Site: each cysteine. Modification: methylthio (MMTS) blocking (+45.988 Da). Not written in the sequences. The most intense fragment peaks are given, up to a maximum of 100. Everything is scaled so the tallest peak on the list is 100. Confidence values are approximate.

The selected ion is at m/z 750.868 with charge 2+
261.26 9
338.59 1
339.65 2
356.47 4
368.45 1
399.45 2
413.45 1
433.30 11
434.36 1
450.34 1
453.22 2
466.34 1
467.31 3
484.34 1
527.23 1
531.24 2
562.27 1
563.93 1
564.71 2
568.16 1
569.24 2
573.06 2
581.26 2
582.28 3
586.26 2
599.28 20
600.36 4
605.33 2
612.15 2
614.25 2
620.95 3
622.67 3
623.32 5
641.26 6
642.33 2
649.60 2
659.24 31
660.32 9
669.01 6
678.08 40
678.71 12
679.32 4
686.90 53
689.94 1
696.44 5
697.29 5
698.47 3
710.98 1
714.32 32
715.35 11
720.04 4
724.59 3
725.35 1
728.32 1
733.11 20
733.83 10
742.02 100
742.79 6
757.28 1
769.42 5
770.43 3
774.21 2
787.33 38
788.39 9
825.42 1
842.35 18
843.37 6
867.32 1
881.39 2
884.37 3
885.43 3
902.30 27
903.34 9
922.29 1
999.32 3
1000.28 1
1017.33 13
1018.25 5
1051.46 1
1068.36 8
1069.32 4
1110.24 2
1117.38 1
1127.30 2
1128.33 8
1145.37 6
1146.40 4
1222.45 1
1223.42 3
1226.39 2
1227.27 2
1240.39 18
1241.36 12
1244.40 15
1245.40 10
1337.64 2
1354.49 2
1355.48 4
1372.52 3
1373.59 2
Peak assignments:
y3 +GGK: 261.26
y5 +GD: 433.30
y7 +PE: 659.24
y8 +K: 787.33
y9 +D: 902.30
y10 +D: 1017.33
y11 +Q: 1145.37
y12 +V: 1244.40
y12++: 622.67
y13 +Q: 1372.52
y13++: 686.90
b5: 599.28
b6 +D: 714.32
b7 +K: 842.35
b9 +PE: 1068.36
b11 +GD: 1240.39
y7-H2O: 641.26
y8-H2O: 769.42
y9-H2O: 884.37
y10-H2O: 999.32
y11-NH3: 1128.33
y13-NH3: 1355.48
b4-NH3: 467.31
b5-NH3: 582.28
b11-NH3: 1223.42
b13++ or y13-H2O++: 678.08
parent-H2O++: 742.02
y5 iso1: 434.36
b5 iso1: 600.36
y7-H2O iso1: 642.33
y7 iso1: 660.32
b6 iso1: 715.35
y8-H2O iso1: 770.43
y8 iso1: 788.39
b7 iso1: 843.37
y9 iso1: 903.34
y10-H2O iso1: 1000.28
y10 iso1: 1018.25
b9 iso1: 1069.32
y11 iso1: 1146.40
b11 iso1: 1241.36
y12 iso1: 1245.40
y13 iso1: 1373.59
Proposed peptides:
#1 KQVQDDKPEGDGGK 0.99
Formula: C61H101N19O25 | Explained intensity: 78% | Backbone bonds with an ion: 9 of 13 | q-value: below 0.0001 | Organism: Bemisia tabaci | Residues the ladder does not order: P8-E9, G10-D11, G12-K14

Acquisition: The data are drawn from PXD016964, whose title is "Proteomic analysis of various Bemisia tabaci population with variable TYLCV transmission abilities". Organism(s): Bemisia tabaci. The proteins were cleaved with trypsin. The data come from LTQ Orbitrap Velos. Fragment m/z values are accurate only to about 0.5.